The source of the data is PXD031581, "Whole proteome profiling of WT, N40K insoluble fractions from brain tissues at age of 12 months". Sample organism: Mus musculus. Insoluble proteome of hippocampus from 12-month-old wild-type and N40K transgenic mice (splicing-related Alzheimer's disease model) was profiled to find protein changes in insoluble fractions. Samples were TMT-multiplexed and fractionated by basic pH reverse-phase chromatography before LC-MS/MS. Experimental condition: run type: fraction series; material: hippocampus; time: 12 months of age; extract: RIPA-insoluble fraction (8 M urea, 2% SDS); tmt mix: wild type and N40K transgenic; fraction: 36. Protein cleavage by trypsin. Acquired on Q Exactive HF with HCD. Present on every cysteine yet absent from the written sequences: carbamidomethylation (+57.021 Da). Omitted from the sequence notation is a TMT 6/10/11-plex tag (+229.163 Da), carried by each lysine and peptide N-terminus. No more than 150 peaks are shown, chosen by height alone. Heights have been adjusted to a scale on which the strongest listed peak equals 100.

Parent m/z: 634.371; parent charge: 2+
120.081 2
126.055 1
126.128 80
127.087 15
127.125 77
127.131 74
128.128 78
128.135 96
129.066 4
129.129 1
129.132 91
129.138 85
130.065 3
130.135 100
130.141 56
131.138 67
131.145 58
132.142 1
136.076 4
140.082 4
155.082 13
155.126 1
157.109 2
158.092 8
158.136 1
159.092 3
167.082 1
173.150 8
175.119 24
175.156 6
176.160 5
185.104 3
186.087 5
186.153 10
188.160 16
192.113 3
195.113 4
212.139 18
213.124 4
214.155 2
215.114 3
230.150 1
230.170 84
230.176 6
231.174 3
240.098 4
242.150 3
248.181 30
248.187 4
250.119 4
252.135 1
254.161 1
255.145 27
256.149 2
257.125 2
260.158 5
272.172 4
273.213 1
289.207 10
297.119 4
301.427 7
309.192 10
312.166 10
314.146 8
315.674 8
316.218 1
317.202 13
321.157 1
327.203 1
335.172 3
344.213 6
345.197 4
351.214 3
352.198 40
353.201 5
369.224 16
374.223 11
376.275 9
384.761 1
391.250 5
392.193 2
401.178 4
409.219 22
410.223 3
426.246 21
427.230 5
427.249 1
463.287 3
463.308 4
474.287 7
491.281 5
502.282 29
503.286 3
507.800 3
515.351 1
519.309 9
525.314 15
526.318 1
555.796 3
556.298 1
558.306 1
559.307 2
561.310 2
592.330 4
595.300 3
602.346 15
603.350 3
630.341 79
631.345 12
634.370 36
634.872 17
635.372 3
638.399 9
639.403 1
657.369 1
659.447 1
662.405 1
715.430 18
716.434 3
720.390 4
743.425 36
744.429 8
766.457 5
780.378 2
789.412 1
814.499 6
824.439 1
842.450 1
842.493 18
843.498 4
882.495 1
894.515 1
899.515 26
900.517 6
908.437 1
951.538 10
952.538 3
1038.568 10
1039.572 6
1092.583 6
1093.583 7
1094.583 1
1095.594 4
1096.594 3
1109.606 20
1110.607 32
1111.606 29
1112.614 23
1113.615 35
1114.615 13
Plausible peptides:
  SGQQIVGPPR, probability 99%
Modified residues: only the fixed ones
Bond coverage: 9 of 9
Protein's organism: Mus musculus
Stretches of unproven order: none
Labelled peaks:
reporter: 126.128
internal-GP-CO: 127.087
reporter: 127.125
reporter: 127.131
reporter: 128.128
reporter: 128.135
reporter: 129.129
reporter: 129.132
reporter: 129.138
reporter: 130.135
reporter: 130.141
reporter: 131.138
reporter: 131.145
reporter isotope: 132.142
internal-GP: 155.082
y1-H2O: 157.109
y1-NH3: 158.092
y1: 175.119
internal-GQ: 186.087
internal-PP: 195.113
internal-QI-CO: 214.155
whole tag: 230.170
whole tag isotope: 231.174
internal-QI: 242.150
internal-GPP: 252.135
y2-H2O: 254.161
y2-NH3: 255.145
y2-NH3 isotope: 256.149
internal-QQ: 257.125
y2: 272.172
a1: 289.207
internal-GQQ: 314.146
b1: 317.202
y3-H2O: 351.214
y3-NH3: 352.198
y3-NH3 isotope: 353.201
y3: 369.224
b2: 374.223
y4-NH3: 409.219
y4-NH3 isotope: 410.223
y4: 426.246
internal-GQQI: 427.230
y4 isotope: 427.249
a3: 474.287
b3: 502.282
b3 isotope: 503.286
y5: 525.314
y5 isotope: 526.318
a4: 602.346
a4 isotope: 603.350
b4: 630.341
b4 isotope: 631.345
precursor++: 634.370
precursor++ isotope: 634.872
precursor++ 2nd isotope: 635.372
y6: 638.399
y6 isotope: 639.403
a5: 715.430
a5 isotope: 716.434
b5: 743.425
b5 isotope: 744.429
y7: 766.457
a6: 814.499
b6: 842.493
b6 isotope: 843.498
b7-NH3: 882.495
y8: 894.515
b7: 899.515
b7 isotope: 900.517
y9: 951.538
y9 isotope: 952.538